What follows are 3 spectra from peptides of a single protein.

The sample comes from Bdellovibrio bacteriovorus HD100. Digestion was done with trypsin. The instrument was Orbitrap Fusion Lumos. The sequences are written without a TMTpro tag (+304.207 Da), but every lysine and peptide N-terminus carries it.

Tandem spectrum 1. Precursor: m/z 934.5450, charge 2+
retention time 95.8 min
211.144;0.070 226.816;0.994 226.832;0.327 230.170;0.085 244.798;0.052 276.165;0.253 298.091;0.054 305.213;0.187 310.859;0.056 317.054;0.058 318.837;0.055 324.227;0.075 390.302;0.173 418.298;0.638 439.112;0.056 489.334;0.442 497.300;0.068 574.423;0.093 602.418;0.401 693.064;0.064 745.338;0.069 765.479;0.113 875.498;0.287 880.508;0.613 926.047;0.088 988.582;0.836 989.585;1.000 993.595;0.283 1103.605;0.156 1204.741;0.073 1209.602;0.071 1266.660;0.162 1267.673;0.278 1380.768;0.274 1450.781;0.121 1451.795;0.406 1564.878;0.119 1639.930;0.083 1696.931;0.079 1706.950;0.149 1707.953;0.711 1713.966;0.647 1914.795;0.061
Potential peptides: {"LAIYDIPLLFETR": 0.99}
Annotation:
m/z 211.144: internal-IP
m/z 276.165: y2
m/z 305.213: intact tag
m/z 324.227: internal-IPL
m/z 390.302: a1
m/z 418.298: b1
m/z 489.334: b2
m/z 574.423: a3
m/z 602.418: b3
m/z 765.479: b4
m/z 875.498: y7
m/z 880.508: b5
m/z 988.582: y8
m/z 989.585: y8 M+1
m/z 993.595: b6
m/z 1103.605: y9
m/z 1266.660: y10
m/z 1450.781: y12

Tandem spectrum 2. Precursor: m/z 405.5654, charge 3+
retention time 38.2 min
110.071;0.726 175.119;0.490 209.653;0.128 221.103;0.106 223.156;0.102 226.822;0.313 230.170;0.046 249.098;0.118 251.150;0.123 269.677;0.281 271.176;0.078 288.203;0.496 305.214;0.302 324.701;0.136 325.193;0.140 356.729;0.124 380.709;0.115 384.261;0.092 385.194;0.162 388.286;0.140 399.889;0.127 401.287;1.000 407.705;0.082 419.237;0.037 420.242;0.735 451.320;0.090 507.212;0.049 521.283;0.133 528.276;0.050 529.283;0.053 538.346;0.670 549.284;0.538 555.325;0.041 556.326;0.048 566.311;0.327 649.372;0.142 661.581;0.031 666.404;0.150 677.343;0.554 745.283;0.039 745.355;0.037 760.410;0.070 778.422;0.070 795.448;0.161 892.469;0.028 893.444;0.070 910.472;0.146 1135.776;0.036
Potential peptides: {"DEQHLLR": 0.99}
Annotation:
m/z 110.071: imm. H
m/z 175.119: y1
m/z 223.156: internal-HL-CO
m/z 251.150: internal-HL
m/z 269.677: y4++
m/z 271.176: y2-NH3
m/z 288.203: y2
m/z 305.214: intact tag
m/z 325.193: y5-NH3++
m/z 384.261: y3-NH3
m/z 399.889: precursor-NH3+++
m/z 401.287: y3
m/z 407.705: b4++
m/z 420.242: b1
m/z 538.346: y4
m/z 549.284: b2
m/z 649.372: y5-NH3
m/z 666.404: y5
m/z 677.343: b3
m/z 778.422: y6-NH3
m/z 795.448: y6

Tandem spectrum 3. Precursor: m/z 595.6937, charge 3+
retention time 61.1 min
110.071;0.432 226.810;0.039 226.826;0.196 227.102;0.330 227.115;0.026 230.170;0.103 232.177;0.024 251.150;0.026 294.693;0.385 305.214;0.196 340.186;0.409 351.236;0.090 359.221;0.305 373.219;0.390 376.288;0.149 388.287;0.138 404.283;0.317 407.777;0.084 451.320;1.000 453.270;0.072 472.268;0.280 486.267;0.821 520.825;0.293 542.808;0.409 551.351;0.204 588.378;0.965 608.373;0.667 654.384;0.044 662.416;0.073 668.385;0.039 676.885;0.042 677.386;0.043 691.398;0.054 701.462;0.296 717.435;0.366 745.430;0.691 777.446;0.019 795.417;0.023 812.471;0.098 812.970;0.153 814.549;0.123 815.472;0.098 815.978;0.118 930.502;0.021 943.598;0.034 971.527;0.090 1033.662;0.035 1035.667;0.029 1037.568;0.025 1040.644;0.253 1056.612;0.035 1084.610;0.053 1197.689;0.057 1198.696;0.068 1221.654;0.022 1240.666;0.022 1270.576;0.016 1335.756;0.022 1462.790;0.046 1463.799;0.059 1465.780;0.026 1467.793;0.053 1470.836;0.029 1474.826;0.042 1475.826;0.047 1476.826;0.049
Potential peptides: {"VFGHPELLHK": 0.99}
Annotation:
m/z 110.071: imm. H
m/z 227.102: internal-PE
m/z 251.150: internal-LH
m/z 294.693: y2++
m/z 305.214: intact tag
m/z 340.186: internal-PEL
m/z 351.236: y3++
m/z 373.219: b4++
m/z 376.288: a1
m/z 404.283: b1
m/z 407.777: y4++
m/z 451.320: y1
m/z 453.270: internal-PELL
m/z 486.267: b6++
m/z 520.825: y6++
m/z 542.808: b7++
m/z 551.351: b2
m/z 588.378: y2
m/z 608.373: b3
m/z 691.398: y9++
m/z 701.462: y3
m/z 717.435: a4
m/z 745.430: b4
m/z 814.549: y4
m/z 943.598: y5
m/z 971.527: b6
m/z 1040.644: y6
m/z 1056.612: a7
m/z 1084.610: b7
m/z 1197.689: b8
m/z 1198.696: b8 M+1

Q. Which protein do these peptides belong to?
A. Dephospho-CoA kinase (coaE, Q6MIK8).

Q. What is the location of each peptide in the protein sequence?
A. VFGHPELLHK (73-82), LAIYDIPLLFETR (109-121), DEQHLLR (179-185).

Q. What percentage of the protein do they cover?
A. That is 30 of 201 residues, so 15%.